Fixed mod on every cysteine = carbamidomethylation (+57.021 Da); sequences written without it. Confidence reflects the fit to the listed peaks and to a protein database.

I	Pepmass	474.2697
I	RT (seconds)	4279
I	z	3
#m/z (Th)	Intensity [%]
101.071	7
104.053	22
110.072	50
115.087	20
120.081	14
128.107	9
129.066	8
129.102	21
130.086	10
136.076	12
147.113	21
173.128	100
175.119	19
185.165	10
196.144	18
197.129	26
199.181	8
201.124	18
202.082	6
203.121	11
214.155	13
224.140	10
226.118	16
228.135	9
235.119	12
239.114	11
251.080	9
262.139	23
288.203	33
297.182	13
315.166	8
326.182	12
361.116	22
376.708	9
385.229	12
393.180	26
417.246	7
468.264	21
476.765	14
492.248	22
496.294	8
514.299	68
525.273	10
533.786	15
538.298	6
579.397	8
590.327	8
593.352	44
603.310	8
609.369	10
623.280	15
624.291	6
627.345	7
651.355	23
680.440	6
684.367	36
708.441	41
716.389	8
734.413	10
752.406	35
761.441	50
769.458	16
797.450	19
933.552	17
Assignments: {"a1": 101.07, "H immonium": 110.07, "y1": 175.12, "a2": 214.16, "b2-H2O": 224.14, "y2": 288.20, "int(LNS)": 315.17, "y5^2": 326.18, "y6^2": 376.71, "y3": 417.25, "precursor-H2O^3": 468.26, "y8^2": 476.77, "y4": 514.30, "y9-NH3^2": 525.27, "y9^2": 533.79, "b5-H2O": 538.30, "y10^2": 590.33, "y5": 651.36, "y6": 752.41}
Peptide matches:
- QLLNSITHPEIR	99%
Chemical formula: C62H105N19O19
Precursor error: +2.7 ppm
Intensity explained: 31%
Cleavages seen: 9 of 11
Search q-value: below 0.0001
Species: Mus musculus
Precursor neutral mass: 1419.787 Da
Residues whose order the peaks leave open: Q1-L2, S5-I6
Likely interfering peptide: LIRDEGLMVMDK, 3+, precursor 473.92. Ions: y1 147.11, y2 262.14, y3 393.18, y4 492.25, b5 627.35, b6 684.37, b7 797.45

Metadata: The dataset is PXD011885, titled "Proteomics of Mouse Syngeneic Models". The sample comes from Mus musculus. Experimental condition: strain: 4T1; tumor type: breast cancer; extract: membrane-enriched fraction. Digestion enzyme: trypsin. MS instrument: Q Exactive | fragmentation: HCD.